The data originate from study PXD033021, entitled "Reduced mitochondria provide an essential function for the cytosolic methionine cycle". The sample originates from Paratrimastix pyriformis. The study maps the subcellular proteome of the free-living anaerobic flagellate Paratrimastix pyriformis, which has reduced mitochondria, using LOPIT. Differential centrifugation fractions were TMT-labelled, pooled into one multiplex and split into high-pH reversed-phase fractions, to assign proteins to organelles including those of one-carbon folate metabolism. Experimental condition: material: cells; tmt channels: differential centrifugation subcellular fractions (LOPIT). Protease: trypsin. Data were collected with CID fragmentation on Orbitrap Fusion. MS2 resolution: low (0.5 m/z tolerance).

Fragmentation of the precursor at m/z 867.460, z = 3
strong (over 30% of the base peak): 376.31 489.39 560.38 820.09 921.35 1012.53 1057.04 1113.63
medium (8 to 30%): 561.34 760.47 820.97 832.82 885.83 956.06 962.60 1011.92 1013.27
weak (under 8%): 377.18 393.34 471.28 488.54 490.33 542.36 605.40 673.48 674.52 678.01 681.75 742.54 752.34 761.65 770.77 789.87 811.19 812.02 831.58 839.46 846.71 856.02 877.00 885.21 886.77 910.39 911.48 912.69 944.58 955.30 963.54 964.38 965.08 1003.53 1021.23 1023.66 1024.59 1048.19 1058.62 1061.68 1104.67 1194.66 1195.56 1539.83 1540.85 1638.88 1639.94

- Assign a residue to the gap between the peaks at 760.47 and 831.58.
  gap=71.11; residue=alanine (A); residue mass=71.04

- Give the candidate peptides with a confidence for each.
  [TMT6plex]-YPDFSALGNC[Carbamidomethyl]GQVMASLALK[TMT6plex] [firm, 99%]

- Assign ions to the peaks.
  b(13) 2+ at 820.09, y(1) at 376.31, y(3) at 560.38, y(2) at 489.39, b(15) 2+ at 921.35, b(17)-H2O 2+ at 1011.92, b(14) 2+ at 885.83, y(5) at 760.47, y(3) isotope at 561.34, y(7) at 962.60, b(2) at 490.33, y(5) isotope at 761.65, b(7) at 1023.66, y(4) at 673.48, b(17) 2+ at 1021.23, b(16) 2+ at 964.38, y(6) at 831.58, b(10) 2+ at 678.01, b(1) at 393.34, b(7) isotope at 1024.59, y(1) isotope at 377.18, b(6) at 910.39, y(8) at 1061.68, y(7) isotope at 963.54, b(4) at 752.34, y(5)-H2O at 742.54, b(5) at 839.46, b(9) at 1194.66, y(3)-H2O at 542.36, b(3) at 605.40, b(12) at 1539.83, b(12) isotope at 1540.85, b(13) at 1638.88, y(7)-H2O at 944.58, y(4) isotope at 674.52

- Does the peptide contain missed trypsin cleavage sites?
  None present.

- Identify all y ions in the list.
  y1, y2, y3, y4, y5, y6, y7 and y8.